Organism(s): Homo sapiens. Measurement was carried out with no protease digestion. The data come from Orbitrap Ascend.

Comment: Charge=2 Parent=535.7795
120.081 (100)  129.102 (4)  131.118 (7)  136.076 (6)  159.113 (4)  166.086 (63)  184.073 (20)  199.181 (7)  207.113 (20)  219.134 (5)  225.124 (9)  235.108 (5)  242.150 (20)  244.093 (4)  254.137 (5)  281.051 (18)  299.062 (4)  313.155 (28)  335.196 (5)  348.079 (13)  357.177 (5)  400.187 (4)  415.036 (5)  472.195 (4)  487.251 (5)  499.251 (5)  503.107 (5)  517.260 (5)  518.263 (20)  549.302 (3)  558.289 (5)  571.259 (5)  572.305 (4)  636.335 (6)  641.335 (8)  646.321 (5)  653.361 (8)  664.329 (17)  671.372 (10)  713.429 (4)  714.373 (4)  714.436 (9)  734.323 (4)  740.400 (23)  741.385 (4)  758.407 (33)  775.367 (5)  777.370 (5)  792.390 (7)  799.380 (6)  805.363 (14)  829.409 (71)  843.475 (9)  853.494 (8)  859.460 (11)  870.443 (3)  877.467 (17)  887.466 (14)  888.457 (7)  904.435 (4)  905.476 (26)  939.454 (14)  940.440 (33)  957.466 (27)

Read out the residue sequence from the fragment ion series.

The precursor ion at m/z 535.7795 carries charge 2+, so its neutral mass is 1069.544 Da.

y ions read from the C-terminal end; the starting point is water plus a proton (19.018):
y1 166.086: +147.068 = F
y2 313.155: +147.069 = F
y3 400.187: +87.032 = S
y4 499.251: +99.064 = V
y? 829.409: +330.158 = an unassigned stretch
y? 957.466: +128.057 = Q
Spacing between the final y ion and MH+: 113.09 = L/I

The b-ion series, read from the N-terminus, with a start of 1.007 (one proton):
b2 242.150: +241.143 = a gap, perhaps L/I + Q
b3 357.177: +115.027 = D
b5 572.305: +215.128 = a gap, perhaps K + S
b6 671.372: +99.067 = V
b7 758.407: +87.035 = S
b8 905.476: +147.069 = F
How far from the last b ion to MH+ minus water? 147.07 = F

Result: LQD[215.128]VSFF, incomplete where a mass is shown. Leu and Ile weigh the same, so both are written L.

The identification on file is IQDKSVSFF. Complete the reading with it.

KS accounts for the 215.128 gap (calc. 215.127).
The whole peptide comes to 1069.544 Da, against 1069.544 measured.

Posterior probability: 99%
Annotated peaks: imm F = 120.08, y1 = 166.09, internal-SF-CO = 207.11, b2-NH3 = 225.12, internal-SF = 235.11, b2 = 242.15, internal-QD = 244.09, y2 = 313.16, b3 = 357.18, y3 = 400.19, y4 = 499.25, b5 = 572.31, b6-H2O = 653.36, b6 = 671.37, b7-H2O = 740.40, b7 = 758.41, y7 = 829.41, b8-H2O = 887.47, b8 = 905.48, y8-H2O = 939.45, y8-NH3 = 940.44, y8 = 957.47
Likely also present: NYGHVYAVF (2+, m/z 535.26): b4 = 472.20, b5 = 571.26, b6 = 734.32, b7 = 805.36, b8 = 904.44